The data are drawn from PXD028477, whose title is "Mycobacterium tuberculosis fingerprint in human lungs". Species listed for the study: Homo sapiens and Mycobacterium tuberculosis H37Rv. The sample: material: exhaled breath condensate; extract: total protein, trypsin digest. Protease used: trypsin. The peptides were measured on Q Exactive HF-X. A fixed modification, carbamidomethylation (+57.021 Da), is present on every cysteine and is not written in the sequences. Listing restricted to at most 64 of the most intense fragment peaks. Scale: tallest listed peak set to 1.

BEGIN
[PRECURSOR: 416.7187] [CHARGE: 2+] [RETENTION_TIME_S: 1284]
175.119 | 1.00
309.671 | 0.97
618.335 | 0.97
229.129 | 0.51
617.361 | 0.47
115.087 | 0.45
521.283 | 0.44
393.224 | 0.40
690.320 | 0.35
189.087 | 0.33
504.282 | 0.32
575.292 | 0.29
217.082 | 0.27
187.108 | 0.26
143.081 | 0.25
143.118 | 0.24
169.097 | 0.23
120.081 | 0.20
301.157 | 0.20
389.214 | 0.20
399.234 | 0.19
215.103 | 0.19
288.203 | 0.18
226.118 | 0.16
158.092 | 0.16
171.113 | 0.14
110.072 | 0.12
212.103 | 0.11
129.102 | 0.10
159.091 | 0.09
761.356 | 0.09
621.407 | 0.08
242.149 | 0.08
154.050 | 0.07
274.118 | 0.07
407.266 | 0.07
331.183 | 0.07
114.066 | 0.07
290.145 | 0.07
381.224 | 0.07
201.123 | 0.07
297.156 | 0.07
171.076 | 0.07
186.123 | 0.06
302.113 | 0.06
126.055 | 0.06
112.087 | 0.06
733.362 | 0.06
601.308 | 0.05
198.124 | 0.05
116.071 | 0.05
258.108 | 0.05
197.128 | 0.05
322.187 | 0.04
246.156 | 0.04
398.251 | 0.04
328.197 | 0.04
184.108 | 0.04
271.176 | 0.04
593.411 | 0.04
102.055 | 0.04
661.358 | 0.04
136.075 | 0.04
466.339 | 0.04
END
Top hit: VDPQAFR [0.99]
Modified residues: none; Mass error: -1.3 ppm; Share of listed intensity explained: 45%; Backbone bonds with an ion: 6 of 6; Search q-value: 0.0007; From protein: Probable oxidoreductase (Rv2129c, O33263); Precursor neutral mass: 831.423 Da; Order taken from the database: none
Assignments: 175.119 y1 +R; 322.187 y2 +F; 393.224 y3 +A; 521.283 y4 +Q; 618.335 y5 +P; 309.671 y5++; 733.362 y6 +D; 215.103 b2 +VD; 158.092 y1-NH3; 601.308 y5-NH3; 301.157 y5-NH3++; 187.108 a2; 198.124 internal-PQ-CO; 226.118 internal-PQ; 297.156 internal-PQA; 112.087 imm R-NH3; 120.081 imm F
Likely co-fragmented peptide: AADWVDR/2 at m/z 416.70, with 143.081 b2; 258.108 b3; 290.145 y2; 389.214 y3; 575.292 y4; 690.320 y5; 761.356 y6